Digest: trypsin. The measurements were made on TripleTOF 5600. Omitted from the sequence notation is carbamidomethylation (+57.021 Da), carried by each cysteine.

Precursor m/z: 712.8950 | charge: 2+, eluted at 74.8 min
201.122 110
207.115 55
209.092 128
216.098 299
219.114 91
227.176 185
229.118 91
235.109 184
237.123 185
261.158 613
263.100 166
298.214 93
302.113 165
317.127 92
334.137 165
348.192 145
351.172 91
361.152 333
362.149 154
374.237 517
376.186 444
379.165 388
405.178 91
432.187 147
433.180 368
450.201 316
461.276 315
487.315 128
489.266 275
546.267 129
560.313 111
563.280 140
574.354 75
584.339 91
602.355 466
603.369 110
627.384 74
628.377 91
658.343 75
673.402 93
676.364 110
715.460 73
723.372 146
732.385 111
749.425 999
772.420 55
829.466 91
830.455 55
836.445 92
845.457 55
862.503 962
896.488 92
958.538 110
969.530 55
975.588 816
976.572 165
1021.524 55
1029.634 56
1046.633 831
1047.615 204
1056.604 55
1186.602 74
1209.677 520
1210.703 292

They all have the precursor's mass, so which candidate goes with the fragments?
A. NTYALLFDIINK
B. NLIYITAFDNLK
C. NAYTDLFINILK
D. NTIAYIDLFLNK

Choose A, NTYALLFDIINK.

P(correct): 99%
Marked peaks: 749.425 [y6], 862.503 [y7], 1046.633 [y9], 975.588 [y8], 261.158 [y2], 1209.677 [y10], 374.237 [y3], 602.355 [y5], 376.186 [int(LFD)], 379.165 [b3], 433.180 [b4-NH3], 361.152 [b3-H2O], 450.201 [b4], 461.276 [int(YALL)], 216.098 [b2], 227.176 [int(LL)], 235.109 [int(YA)], 432.187 [b4-H2O], 348.192 [int(YAL)], 563.280 [b5], 487.315 [y4], 732.385 [y6-NH3], 201.122 [int(DI-CO)], 676.364 [b6], 298.214 [int(ALL)], 229.118 [int(DI)], 351.172 [a3], 584.339 [y5-H2O], 658.343 [b6-H2O], 207.115 [int(YA-CO)]